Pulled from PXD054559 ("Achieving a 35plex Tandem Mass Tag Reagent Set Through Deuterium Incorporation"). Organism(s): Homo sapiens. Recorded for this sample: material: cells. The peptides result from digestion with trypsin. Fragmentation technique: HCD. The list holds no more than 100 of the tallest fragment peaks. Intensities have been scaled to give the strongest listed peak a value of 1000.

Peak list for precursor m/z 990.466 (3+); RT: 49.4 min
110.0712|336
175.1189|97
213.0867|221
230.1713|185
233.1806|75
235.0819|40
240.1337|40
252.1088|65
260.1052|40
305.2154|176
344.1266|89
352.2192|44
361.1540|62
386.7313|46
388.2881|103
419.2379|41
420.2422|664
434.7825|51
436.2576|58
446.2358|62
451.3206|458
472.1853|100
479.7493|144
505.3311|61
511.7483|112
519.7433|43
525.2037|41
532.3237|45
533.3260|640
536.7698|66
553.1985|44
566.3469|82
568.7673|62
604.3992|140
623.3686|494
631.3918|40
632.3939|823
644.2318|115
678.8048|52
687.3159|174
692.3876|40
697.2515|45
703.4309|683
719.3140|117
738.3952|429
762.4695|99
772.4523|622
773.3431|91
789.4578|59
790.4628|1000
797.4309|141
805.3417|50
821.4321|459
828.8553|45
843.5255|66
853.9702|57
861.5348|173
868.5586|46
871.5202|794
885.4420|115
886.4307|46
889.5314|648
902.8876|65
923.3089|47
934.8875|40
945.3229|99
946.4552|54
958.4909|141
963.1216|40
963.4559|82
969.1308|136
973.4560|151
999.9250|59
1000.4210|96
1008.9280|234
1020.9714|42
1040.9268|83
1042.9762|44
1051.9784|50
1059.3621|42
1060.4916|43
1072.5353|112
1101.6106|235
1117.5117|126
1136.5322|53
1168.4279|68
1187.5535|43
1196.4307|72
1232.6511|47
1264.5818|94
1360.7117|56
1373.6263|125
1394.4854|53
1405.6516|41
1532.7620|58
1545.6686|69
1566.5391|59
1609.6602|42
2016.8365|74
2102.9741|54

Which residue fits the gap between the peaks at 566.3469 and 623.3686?
The match is glycine (G): gap 57.0217, residue mass 57.0215.

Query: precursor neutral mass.
Evaluating 3 × (m/z − 1.00728) gives 2968.376 Da.

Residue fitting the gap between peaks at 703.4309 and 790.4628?
gap=87.0319; residue=serine (S); residue mass=87.0320

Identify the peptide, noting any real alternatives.
[TMTpro]-DLVASVPDMQGDGEDNHM[Oxidation]DGDK[TMTpro] - 0.99

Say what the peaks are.
* 110.0712 = imm(H)
* 213.0867 = internal-PD
* 252.1088 = internal-NH
* 260.1052 = internal-MQ
* 305.2154 = whole tag
* 344.1266 = internal-PDM
* 420.2422 = b1
* 451.3206 = y1
* 472.1853 = internal-PDMQ
* 479.7493 = y6-CH4SO++
* 505.3311 = a2
* 511.7483 = y6++
* 533.3260 = b2
* 536.7698 = y7-CH4SO++
* 566.3469 = y2
* 568.7673 = y7++
* 604.3992 = a3
* 623.3686 = y3
* 632.3939 = b3
* 644.2318 = internal-PDMQGD
* 687.3159 = y10-CH4SO++
* 703.4309 = b4
* 719.3140 = y10++
* 738.3952 = y4
* 762.4695 = a5
* 772.4523 = b5-H2O
* 773.3431 = y12-CH4SO++
* 790.4628 = b5
* 805.3417 = y12++
* 821.4321 = y5-CH4SO
* 861.5348 = a6
* 871.5202 = b6-H2O
* 889.5314 = b6
* 902.8876 = y14-CH4SO++
* 934.8875 = y14++
* 958.4909 = y6-CH4SO
* 969.1308 = precursor-CH4SO+++
* 1008.9280 = y16-CH4SO++
* 1040.9268 = y16++
* 1042.9762 = b17++
* 1072.5353 = y7-CH4SO
* 1101.6106 = b8
* 1136.5322 = y7
* 1187.5535 = y8-CH4SO
* 1232.6511 = b9
* 1360.7117 = b10
* 1373.6263 = y10-CH4SO
* 1532.7620 = b12
* 1545.6686 = y12-CH4SO
* 1609.6602 = y12

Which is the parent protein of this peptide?
Dr1-associated corepressor (DRAP1, Q14919), residues 85 to 106.

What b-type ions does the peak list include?
b1, b2, b3, b4, b5, b6, b8, b9, b10, b12 and b17.